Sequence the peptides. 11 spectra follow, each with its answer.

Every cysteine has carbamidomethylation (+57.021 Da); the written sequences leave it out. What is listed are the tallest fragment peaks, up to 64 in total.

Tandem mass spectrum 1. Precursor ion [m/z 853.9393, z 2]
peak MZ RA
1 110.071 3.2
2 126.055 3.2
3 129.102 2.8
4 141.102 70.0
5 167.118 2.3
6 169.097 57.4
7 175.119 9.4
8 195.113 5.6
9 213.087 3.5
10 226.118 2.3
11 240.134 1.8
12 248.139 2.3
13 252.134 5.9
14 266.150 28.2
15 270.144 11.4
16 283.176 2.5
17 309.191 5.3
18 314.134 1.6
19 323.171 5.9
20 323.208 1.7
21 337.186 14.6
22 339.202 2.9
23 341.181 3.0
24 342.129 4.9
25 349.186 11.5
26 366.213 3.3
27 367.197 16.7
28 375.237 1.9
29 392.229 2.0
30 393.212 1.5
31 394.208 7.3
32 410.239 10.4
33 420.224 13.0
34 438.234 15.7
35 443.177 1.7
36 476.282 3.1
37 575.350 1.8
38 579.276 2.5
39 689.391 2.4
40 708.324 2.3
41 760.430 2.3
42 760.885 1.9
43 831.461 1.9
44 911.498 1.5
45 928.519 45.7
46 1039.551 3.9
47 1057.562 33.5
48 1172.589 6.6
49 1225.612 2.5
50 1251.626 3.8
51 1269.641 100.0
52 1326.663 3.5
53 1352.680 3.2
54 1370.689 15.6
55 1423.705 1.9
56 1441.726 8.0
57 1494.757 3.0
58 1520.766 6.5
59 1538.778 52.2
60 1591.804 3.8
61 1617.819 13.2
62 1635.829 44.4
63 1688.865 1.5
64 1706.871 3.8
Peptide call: APPATPDEPAANVTTVR
Certainty: near certain
Monoisotopic mass: 1705.8635 Da; Error: +0.3 ppm
Assigned peaks:
175.119 y1
375.237 y3
476.282 y4
575.350 y5
689.391 y6
760.430 y7
831.461 y8
928.519 y9
1057.562 y10
1172.589 y11
1269.641 y12
1370.689 y13
1441.726 y14
1538.778 y15
1635.829 y16
169.097 b2
266.150 b3
337.186 b4
438.234 b5
911.498 y9-NH3
1039.551 y10-H2O
1251.626 y12-H2O
1352.680 y13-H2O
1423.705 y14-H2O
1520.766 y15-H2O
760.885 y15-H2O++
1617.819 y16-H2O
248.139 b3-H2O
420.224 b5-H2O
141.102 a2
309.191 a4
410.239 a5
1706.871 prec
167.118 int. PP-CO
195.113 int. PP
213.087 int. PD
240.134 int. PAA
252.134 int. PAT-H2O
270.144 int. PAT
314.134 int. TPD
342.129 int. PDE
367.197 int. PPAT
443.177 int. TPDE
579.276 int. PPATPD

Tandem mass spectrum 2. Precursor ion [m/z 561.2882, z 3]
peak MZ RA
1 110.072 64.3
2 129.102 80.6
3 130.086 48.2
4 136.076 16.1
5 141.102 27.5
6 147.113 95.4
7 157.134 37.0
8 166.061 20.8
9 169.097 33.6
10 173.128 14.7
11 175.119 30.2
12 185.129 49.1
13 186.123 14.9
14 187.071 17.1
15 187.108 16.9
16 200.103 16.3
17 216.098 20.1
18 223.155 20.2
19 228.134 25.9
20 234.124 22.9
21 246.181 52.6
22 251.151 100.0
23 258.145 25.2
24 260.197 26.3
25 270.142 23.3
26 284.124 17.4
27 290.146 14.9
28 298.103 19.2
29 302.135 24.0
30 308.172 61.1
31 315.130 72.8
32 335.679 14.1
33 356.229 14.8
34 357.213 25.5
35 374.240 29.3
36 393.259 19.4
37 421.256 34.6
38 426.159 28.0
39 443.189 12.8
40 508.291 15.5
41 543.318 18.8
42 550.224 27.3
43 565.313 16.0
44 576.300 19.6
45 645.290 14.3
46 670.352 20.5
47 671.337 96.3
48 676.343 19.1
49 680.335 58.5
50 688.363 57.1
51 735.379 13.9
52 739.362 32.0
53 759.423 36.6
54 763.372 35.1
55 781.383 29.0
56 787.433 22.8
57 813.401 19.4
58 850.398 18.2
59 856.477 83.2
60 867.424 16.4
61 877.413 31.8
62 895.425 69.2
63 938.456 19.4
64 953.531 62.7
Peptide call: LHGISGDTNVQGEQVK
Certainty: near certain
Monoisotopic mass: 1680.8431 Da; Error: -0.2 ppm
Assigned peaks:
147.113 y1
246.181 y2
374.240 y3
688.363 y6
787.433 y7
251.151 b2
308.172 b3
421.256 b4
508.291 b5
565.313 b6
680.335 b7
781.383 b8
895.425 b9
129.102 y1-H2O
130.086 y1-NH3
356.229 y3-H2O
357.213 y3-NH3
670.352 y6-H2O
671.337 y6-NH3
335.679 y6-H2O++
763.372 b8-H2O
877.413 b9-H2O
223.155 a2
393.259 a4
187.071 int. GE
216.098 int. TN
228.134 int. VQ
258.145 int. GIS
315.130 int. QGE
443.189 int. QGEQ
110.072 immonium H

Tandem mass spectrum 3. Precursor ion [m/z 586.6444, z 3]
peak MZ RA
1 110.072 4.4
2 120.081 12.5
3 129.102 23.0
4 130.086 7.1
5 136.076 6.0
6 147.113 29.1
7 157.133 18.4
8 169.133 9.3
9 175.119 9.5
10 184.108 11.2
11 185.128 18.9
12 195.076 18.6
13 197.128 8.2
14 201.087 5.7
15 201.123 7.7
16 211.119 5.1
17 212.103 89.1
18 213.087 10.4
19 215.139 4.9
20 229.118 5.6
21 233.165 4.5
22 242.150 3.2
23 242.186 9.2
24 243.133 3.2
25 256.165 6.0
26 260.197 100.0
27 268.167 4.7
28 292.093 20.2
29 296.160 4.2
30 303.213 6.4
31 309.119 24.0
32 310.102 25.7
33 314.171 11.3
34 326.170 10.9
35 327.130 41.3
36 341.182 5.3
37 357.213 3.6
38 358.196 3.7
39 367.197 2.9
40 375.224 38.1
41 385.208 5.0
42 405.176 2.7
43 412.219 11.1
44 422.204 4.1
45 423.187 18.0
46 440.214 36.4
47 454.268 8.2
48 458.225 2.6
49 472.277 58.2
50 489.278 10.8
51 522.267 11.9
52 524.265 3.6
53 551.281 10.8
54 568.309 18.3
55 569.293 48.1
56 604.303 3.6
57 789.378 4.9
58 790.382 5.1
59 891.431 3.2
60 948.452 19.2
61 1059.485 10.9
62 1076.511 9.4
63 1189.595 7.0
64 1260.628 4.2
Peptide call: IAELAALQGTWDGEKR
Certainty: very likely
Monoisotopic mass: 1756.9108 Da; Error: +0.3 ppm
Assigned peaks:
175.119 y1
303.213 y2
489.278 y4
604.303 y5
790.382 y6
891.431 y7
948.452 y8
1076.511 y9
1189.595 y10
1260.628 y11
185.128 b2
314.171 b3
1059.485 y9-NH3
296.160 b3-H2O
157.133 a2

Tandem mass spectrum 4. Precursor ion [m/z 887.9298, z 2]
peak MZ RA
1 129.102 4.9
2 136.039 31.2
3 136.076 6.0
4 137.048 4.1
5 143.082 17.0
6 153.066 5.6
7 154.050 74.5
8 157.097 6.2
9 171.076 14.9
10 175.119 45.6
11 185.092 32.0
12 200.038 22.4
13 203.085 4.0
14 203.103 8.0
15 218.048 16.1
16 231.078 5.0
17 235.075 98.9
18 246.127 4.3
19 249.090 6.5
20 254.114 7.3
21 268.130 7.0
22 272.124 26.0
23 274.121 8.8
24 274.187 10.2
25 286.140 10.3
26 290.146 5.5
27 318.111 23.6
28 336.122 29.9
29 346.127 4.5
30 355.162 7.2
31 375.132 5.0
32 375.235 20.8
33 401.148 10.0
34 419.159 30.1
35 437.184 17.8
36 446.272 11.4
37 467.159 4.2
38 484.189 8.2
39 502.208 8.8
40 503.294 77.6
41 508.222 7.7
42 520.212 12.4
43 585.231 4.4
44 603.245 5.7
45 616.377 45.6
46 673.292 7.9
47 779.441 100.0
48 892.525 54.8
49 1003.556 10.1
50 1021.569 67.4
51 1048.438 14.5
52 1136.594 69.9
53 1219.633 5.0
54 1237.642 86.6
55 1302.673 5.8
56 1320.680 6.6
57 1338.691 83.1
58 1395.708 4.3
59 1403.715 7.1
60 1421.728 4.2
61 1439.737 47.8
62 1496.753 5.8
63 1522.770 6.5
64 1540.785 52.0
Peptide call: SM(+15.99)TTTTDEIYLGATVR
Certainty: near certain
Monoisotopic mass: 1773.8455 Da; Error: -0.2 ppm
Assigned peaks:
175.119 y1
274.187 y2
375.235 y3
446.272 y4
503.294 y5
616.377 y6
779.441 y7
892.525 y8
1021.569 y9
1136.594 y10
1237.642 y11
1338.691 y12
1439.737 y13
1540.785 y14
235.075 b2
336.122 b3
1003.556 y9-H2O
1219.633 y11-H2O
1320.680 y12-H2O
1421.728 y13-H2O
1522.770 y14-H2O
171.076 b2-CH4SO
272.124 b3-CH4SO
318.111 b3-H2O
419.159 b4-H2O
520.212 b5-H2O
185.092 int. TT-H2O
203.103 int. TT
231.078 int. M(+15.99)T-H2O
249.090 int. M(+15.99)T
346.127 int. TDE
136.076 immonium Y

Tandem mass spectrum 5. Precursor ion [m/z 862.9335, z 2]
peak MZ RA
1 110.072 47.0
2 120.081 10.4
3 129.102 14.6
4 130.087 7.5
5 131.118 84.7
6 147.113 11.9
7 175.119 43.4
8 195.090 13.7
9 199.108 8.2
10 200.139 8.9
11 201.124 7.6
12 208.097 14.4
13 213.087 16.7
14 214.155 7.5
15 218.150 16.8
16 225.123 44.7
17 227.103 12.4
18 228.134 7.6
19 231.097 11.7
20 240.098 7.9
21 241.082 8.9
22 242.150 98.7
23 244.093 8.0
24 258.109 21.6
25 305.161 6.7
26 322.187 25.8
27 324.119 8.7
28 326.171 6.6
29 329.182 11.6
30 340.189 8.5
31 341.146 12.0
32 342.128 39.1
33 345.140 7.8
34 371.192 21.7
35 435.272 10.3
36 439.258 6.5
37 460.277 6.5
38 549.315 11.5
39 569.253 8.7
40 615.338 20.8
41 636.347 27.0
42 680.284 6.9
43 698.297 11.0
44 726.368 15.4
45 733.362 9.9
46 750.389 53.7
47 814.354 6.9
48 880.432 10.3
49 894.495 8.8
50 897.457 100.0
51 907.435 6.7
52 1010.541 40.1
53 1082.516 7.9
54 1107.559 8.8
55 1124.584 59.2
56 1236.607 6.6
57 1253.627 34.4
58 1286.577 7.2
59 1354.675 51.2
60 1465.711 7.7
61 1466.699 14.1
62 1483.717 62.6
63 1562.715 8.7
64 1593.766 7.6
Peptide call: LQETENLFNSNLFR
Certainty: near certain
Monoisotopic mass: 1723.8529 Da; Error: -0.3 ppm
Assigned peaks:
175.119 y1
322.187 y2
435.272 y3
549.315 y4
636.347 y5
750.389 y6
897.457 y7
1010.541 y8
1124.584 y9
1253.627 y10
1354.675 y11
1483.717 y12
242.150 b2
371.192 b3
305.161 y2-NH3
733.362 y6-NH3
880.432 y7-NH3
1107.559 y9-NH3
1236.607 y10-NH3
1465.711 y12-H2O
1466.699 y12-NH3
1593.766 y13-H2O
225.123 b2-NH3
698.297 b6-NH3
214.155 a2
200.139 int. NL-CO
213.087 int. ET-H2O
228.134 int. NL
231.097 int. ET
240.098 int. QE-H2O
244.093 int. EN
258.109 int. QE
345.140 int. TEN
120.081 immonium F

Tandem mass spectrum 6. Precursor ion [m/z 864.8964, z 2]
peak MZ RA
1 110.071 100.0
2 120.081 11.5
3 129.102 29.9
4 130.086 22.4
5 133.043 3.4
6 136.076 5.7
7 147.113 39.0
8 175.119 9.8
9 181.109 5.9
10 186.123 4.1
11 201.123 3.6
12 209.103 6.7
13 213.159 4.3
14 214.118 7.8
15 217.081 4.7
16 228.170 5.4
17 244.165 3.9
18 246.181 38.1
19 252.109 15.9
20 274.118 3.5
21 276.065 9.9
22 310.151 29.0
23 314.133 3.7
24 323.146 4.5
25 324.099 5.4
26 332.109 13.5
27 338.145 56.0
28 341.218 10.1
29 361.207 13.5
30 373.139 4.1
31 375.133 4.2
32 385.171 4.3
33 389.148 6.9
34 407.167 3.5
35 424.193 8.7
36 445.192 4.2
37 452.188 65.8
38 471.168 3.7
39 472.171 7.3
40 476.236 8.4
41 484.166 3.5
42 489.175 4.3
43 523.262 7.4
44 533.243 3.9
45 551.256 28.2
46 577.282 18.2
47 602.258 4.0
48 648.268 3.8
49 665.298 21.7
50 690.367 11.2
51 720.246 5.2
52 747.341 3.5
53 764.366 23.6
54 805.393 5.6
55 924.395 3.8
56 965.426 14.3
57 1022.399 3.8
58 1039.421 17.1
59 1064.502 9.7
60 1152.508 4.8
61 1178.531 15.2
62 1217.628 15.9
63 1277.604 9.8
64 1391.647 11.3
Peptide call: (+42.01)-SAHNVNVCDITDDVK
Certainty: near certain
Monoisotopic mass: 1727.7785 Da; Error: -0.1 ppm; Source protein: Glia maturation factor beta (LOC118280512, A0A2H1VRU8); Species: Spodoptera frugiperda
Assigned peaks:
147.113 y1
246.181 y2
361.207 y3
476.236 y4
577.282 y5
690.367 y6
805.393 y7
965.426 y8
1178.531 y10
1277.604 y11
1391.647 y12
338.145 b3
452.188 b4
551.256 b5
665.298 b6
764.366 b7
924.395 b8
1039.421 b9
1152.508 b10
129.102 y1-H2O
130.086 y1-NH3
228.170 y2-H2O
533.243 b5-H2O
648.268 b6-NH3
747.341 b7-NH3
1022.399 b9-NH3
310.151 a3
424.193 a4
523.262 a5
181.109 int. AH-CO
186.123 int. NV-CO
209.103 int. AH
214.118 int. NV
217.081 int. TD
252.109 int. HN
276.065 int. CD
323.146 int. AHN
332.109 int. TDD
375.133 int. VCD
389.148 int. CDI
445.192 int. DITD
489.175 int. NVCD
110.071 immonium H
133.043 immonium C(cam)

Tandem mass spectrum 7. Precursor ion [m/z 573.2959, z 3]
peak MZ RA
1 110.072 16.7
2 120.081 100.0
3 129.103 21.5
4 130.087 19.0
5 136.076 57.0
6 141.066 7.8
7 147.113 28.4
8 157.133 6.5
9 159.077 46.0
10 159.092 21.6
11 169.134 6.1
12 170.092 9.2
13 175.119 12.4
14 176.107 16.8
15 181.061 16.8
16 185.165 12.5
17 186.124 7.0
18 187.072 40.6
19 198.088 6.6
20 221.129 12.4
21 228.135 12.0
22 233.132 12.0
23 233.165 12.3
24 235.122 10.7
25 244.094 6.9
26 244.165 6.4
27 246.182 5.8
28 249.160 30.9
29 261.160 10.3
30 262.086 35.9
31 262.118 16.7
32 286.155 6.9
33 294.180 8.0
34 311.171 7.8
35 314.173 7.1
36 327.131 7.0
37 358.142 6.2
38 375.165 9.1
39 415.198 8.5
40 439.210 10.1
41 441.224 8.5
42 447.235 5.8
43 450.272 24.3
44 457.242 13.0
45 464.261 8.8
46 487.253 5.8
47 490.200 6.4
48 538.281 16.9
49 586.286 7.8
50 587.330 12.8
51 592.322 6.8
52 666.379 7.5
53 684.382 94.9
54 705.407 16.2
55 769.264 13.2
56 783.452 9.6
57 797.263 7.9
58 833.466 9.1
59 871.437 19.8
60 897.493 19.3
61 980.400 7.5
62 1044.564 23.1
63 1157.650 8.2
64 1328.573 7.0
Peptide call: DALNM(+15.99)LFNVPHGFVK
Certainty: near certain
Monoisotopic mass: 1716.8658 Da; Error: +0.1 ppm
Assigned peaks:
147.113 y1
246.182 y2
450.272 y4
587.330 y5
684.382 y6
783.452 y7
897.493 y8
1044.564 y9
1157.650 y10
187.072 b2
129.103 y1-H2O
130.087 y1-NH3
871.437 b8-CH4SO
159.077 a2
228.135 int. LN
233.165 int. LF-CO
235.122 int. PH
261.160 int. LF
262.086 int. NM(+15.99)
262.118 int. FN
311.171 int. NVP
439.210 int. PHGF
441.224 int. HGFV
538.281 int. PHGFV
110.072 immonium H
120.081 immonium F

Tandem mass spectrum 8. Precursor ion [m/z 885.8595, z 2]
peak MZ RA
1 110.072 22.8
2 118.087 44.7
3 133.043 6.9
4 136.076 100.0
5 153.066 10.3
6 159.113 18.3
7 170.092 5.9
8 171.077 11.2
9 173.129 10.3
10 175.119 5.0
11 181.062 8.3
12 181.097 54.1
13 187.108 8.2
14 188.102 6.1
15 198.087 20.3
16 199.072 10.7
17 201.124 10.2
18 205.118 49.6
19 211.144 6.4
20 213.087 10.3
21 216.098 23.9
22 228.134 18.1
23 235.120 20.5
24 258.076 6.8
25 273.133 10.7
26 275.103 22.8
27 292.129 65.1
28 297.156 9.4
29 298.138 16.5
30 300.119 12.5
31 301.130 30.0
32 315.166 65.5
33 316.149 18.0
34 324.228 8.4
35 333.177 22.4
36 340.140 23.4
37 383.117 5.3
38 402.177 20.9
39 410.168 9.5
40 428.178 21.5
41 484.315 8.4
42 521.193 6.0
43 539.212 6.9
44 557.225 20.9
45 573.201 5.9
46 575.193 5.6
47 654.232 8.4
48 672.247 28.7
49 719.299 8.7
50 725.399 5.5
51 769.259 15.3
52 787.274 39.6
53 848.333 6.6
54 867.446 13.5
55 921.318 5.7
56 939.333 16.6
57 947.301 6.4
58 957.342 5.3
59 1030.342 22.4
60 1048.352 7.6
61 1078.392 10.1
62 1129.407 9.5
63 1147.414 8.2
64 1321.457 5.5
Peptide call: YQPDSQEDDCTVQSV
Certainty: near certain
Monoisotopic mass: 1769.7050 Da; Error: -0.3 ppm
Assigned peaks:
118.087 y1
205.118 y2
333.177 y3
292.129 b2
719.299 b6
1078.392 b9
187.108 y2-H2O
315.166 y3-H2O
316.149 y3-NH3
275.103 b2-NH3
1321.457 b11-H2O
300.119 int. PDS
428.178 int. QPDS
672.247 int. PDSQED
133.043 immonium C(cam)
136.076 immonium Y

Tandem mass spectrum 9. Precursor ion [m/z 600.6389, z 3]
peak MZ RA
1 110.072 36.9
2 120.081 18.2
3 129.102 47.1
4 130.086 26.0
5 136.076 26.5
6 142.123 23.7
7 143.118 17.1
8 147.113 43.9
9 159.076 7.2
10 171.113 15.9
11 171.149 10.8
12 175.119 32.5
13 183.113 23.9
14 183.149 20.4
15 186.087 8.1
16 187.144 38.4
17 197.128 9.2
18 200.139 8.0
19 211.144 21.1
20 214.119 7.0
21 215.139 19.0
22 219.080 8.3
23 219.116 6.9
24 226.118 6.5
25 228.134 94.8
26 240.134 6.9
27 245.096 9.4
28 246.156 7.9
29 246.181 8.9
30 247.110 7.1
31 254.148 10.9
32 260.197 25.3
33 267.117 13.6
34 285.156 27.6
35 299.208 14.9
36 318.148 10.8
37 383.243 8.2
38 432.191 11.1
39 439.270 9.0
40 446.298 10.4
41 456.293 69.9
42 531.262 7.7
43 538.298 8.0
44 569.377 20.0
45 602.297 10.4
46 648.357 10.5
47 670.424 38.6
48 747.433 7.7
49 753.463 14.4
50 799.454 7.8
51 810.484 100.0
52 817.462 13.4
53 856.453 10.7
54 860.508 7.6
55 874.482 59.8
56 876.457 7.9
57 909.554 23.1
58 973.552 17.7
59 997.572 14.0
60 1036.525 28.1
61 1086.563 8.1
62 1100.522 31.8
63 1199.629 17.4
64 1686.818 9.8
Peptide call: ITGDSAEEHLVSDSVIK
Certainty: near certain
Monoisotopic mass: 1798.8949 Da; Error: -0.0 ppm
Assigned peaks:
147.113 y1
260.197 y2
446.298 y4
648.357 y6
860.508 y8
997.572 y9
1686.818 y16
215.139 b2
129.102 y1-H2O
130.086 y1-NH3
197.128 b2-H2O
254.148 b3-H2O
187.144 a2
110.072 immonium H

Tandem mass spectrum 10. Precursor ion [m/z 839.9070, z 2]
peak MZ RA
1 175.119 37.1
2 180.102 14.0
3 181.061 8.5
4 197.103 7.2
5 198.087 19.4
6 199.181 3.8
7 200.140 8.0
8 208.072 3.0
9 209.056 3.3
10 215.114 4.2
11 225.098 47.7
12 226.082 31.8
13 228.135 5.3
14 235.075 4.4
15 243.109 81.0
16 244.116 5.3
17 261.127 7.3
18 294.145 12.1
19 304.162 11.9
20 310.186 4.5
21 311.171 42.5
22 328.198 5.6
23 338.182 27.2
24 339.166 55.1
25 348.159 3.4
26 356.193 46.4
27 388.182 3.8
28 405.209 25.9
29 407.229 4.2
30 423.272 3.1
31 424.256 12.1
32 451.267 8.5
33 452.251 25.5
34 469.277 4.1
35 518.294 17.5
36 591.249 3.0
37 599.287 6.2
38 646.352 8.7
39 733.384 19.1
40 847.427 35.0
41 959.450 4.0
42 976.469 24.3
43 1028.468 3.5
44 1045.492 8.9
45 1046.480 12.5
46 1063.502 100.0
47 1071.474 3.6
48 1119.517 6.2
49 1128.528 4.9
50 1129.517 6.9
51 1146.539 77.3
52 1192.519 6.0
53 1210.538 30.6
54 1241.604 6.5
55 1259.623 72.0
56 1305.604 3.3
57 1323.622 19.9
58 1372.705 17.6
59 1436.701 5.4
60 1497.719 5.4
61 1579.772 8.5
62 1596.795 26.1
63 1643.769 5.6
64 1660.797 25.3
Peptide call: QNILM(+15.99)SENSQLTER
Certainty: near certain
Monoisotopic mass: 1677.7992 Da; Error: +0.1 ppm
Assigned peaks:
175.119 y1
304.162 y2
405.209 y3
518.294 y4
646.352 y5
733.384 y6
847.427 y7
976.469 y8
1063.502 y9
1210.538 y10
1323.622 y11
1436.701 y12
243.109 b2
356.193 b3
469.277 b4
388.182 y3-NH3
959.450 y8-NH3
1045.492 y9-H2O
1046.480 y9-NH3
1146.539 y10-CH4SO
1192.519 y10-H2O
1259.623 y11-CH4SO
1305.604 y11-H2O
1372.705 y12-CH4SO
225.098 b2-H2O
226.082 b2-NH3
338.182 b3-H2O
339.166 b3-NH3
451.267 b4-H2O
452.251 b4-NH3
599.287 b5-NH3
215.114 a2
328.198 a3
200.140 int. NI-CO
228.135 int. NI
235.075 int. M(+15.99)S
261.127 int. LM(+15.99)
348.159 int. LM(+15.99)S

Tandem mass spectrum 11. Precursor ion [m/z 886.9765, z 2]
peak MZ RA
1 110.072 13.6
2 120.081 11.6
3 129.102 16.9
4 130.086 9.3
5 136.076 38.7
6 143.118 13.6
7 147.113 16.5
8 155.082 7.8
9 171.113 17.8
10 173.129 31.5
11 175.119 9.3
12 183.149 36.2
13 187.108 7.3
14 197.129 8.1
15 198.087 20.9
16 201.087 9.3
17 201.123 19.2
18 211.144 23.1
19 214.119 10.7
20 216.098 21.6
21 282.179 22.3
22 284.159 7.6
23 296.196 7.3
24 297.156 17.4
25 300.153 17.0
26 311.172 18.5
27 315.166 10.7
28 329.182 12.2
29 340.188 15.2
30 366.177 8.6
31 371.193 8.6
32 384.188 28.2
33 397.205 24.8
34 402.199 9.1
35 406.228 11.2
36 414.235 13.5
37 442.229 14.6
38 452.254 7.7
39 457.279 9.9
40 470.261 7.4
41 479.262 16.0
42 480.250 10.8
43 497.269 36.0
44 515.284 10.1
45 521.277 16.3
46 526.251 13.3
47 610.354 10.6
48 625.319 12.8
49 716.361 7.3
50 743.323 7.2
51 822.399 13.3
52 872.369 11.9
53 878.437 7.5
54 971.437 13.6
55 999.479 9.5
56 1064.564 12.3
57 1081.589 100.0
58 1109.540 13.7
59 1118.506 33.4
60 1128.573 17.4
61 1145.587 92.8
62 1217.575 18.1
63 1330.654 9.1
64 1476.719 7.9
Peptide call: LSVNTIPGIEEVNM(+15.99)IK
Certainty: very likely
Monoisotopic mass: 1771.9390 Da; Error: -0.3 ppm
Assigned peaks:
147.113 y1
521.277 y4
878.437 y7
1145.587 y10
201.123 b2
414.235 b4
515.284 b5
129.102 y1-H2O
130.086 y1-NH3
457.279 y4-CH4SO
1081.589 y10-CH4SO
282.179 b3-H2O
397.205 b4-NH3
497.269 b5-H2O
610.354 b6-H2O
173.129 a2
297.156 int. VNT-H2O
300.153 int. GIE
311.172 int. NTI-H2O
315.166 int. VNT
329.182 int. NTI
402.199 int. SVNT
526.251 int. PGIEE
625.319 int. PGIEEV

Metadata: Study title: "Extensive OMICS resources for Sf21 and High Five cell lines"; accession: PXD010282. Organisms in this study: Spodoptera frugiperda and Trichoplusia ni. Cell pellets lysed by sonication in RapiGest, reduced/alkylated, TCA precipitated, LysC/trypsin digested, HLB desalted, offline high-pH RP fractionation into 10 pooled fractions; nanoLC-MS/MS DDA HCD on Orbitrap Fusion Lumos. Digestion of the proteins employed trypsin. Fragments with a clear isotope pattern were recalculated as singly charged ions.